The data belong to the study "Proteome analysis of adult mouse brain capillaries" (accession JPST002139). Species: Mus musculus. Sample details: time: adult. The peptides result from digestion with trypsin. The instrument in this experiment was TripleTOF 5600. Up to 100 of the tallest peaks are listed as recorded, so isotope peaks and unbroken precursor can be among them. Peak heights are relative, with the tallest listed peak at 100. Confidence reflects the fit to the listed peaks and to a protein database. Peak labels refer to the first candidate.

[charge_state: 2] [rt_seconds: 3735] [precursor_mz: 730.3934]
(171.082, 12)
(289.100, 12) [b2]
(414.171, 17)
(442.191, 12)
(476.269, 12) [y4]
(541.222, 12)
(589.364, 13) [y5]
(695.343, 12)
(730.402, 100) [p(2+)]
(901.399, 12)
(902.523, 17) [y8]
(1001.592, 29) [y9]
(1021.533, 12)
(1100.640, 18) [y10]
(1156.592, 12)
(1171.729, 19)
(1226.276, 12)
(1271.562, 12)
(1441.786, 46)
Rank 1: QC(cam)AVVELALDTIK
Probability correct: 99%
Not ruled out: none in contention
Mods: carbamidomethylation on C2 | Monoisotopic mass: 1458.7752 Da | Precursor mass error: -2.0 ppm | Bonds covered: 6 of 12 | From protein: Protein unc-13 homolog A (Unc13a, Q4KUS2) | Position in protein: 1467-1479 | Precursor neutral mass: 1458.772 Da